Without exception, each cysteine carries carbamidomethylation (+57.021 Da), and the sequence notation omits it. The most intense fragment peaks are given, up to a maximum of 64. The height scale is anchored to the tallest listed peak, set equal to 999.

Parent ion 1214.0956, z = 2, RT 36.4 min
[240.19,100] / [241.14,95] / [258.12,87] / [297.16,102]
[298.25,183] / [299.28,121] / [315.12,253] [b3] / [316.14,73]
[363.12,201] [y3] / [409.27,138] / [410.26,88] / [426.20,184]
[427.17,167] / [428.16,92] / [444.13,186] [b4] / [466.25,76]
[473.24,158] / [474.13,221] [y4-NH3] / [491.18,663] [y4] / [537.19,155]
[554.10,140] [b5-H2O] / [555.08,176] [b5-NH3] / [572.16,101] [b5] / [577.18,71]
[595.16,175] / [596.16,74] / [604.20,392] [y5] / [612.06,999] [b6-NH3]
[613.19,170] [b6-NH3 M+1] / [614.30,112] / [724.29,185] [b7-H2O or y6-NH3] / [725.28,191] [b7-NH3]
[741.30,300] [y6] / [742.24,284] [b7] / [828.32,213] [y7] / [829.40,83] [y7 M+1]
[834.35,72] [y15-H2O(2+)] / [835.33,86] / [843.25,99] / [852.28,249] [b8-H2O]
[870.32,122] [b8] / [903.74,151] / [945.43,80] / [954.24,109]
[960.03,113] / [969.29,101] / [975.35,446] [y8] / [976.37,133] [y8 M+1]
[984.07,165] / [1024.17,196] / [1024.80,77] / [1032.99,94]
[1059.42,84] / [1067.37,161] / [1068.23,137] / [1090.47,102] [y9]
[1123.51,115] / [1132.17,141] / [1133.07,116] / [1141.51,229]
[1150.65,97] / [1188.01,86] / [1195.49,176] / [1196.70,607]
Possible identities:
1. QGEEQGLKPAADLDFSHIQSEK [confident, 99%]
PTMs: none | Matched intensity: 52% | Bonds covered: 12 of 21 | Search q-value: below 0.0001 | Source protein: Arginine--tRNA ligase (argS, P46906) | Position in protein: 450-471 | Organism: Bacillus subtilis | Observed mass: 2426.177 Da | Residues whose order the peaks leave open: Q1-E3, G6-L7, P9-L13, S20-K22

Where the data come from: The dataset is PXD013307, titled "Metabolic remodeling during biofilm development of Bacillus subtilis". organism=Bacillus subtilis subsp. subtilis NCIB 3610 = ATCC 6051 = DSM 10. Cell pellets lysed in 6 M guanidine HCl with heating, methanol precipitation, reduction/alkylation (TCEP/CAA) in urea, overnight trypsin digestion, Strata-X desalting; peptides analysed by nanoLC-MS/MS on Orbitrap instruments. Experimental condition: strain: NCIB 3610; material: pellicle biofilm cells; time: 32 h. Digest: trypsin. Ions fragmented via HCD. Expect fragment mass errors of up to 0.5 m/z.